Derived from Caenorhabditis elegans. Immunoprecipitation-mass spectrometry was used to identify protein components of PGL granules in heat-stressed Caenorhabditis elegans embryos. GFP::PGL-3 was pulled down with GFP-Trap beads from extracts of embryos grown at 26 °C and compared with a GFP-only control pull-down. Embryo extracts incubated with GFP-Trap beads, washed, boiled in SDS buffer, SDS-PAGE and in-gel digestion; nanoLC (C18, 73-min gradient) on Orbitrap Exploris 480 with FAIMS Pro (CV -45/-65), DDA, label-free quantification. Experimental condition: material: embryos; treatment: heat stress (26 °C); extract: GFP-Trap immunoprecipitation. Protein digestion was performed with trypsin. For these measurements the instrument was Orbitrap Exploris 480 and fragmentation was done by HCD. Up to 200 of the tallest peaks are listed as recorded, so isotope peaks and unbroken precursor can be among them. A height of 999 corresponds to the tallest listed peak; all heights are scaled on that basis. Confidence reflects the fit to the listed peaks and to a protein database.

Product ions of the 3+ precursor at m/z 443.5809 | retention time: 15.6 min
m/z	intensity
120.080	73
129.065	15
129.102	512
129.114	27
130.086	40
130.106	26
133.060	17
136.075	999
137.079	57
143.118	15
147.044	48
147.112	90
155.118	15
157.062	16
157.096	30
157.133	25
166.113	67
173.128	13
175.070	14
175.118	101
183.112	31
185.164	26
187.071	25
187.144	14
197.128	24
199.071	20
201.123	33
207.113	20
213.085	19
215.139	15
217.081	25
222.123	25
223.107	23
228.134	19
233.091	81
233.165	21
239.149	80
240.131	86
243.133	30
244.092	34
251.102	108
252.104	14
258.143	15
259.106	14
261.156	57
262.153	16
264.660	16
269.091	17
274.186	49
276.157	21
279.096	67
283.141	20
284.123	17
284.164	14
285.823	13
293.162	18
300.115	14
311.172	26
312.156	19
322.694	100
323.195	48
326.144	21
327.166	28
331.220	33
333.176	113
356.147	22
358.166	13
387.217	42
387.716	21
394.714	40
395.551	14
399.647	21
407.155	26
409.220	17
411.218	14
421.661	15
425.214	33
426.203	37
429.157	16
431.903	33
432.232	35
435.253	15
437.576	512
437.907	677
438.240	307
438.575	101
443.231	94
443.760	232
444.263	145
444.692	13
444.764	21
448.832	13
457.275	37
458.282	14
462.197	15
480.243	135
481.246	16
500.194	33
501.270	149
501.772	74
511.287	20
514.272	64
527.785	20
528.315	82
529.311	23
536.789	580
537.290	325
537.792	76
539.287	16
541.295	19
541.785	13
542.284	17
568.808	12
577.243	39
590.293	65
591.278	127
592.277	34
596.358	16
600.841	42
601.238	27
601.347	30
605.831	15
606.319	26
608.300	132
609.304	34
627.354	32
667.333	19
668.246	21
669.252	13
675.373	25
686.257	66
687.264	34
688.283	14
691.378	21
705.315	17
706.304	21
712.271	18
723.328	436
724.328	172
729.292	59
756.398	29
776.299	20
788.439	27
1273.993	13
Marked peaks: 175.118 y1 | 331.220 y2 | 166.113 y2++ | 322.694 y5++ | 387.217 y6++ | 501.270 y8++ | 536.789 y9++ | 600.841 y10++ | 222.123 y3-NH3++ | 514.272 y4-NH3 | 627.354 y5-NH3 | 756.398 y6-NH3 | 527.785 y9-H2O++ | 239.149 b2-H2O | 240.131 b2-NH3 | 120.080 b2-H2O++ | 311.172 b3-NH3 | 425.214 b4-H2O | 667.333 b6-H2O | 568.808 b10-H2O++ | 437.576 precursor-H2O+++ | 437.907 precursor-NH3+++ | 129.114 Imm-R | 323.195 y5++ isotope | 387.716 y6++ isotope | 438.240 precursor-NH3+++ isotope | 438.575 precursor-NH3+++ 2nd isotope | 501.772 y8++ isotope | 537.290 y9++ isotope | 537.792 y9++ 2nd isotope | 601.347 y10++ isotope
Peptide: QKADIELAERR
Certainty: 99%
PTMs: none | Formula: C55H97N19O19 | Calculated mass: 1327.7208 Da | Precursor mass error: +0.0 ppm | Matched intensity: 40% | Cleavages seen: 7 of 10 | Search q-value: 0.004 | Observed mass: 1327.721 Da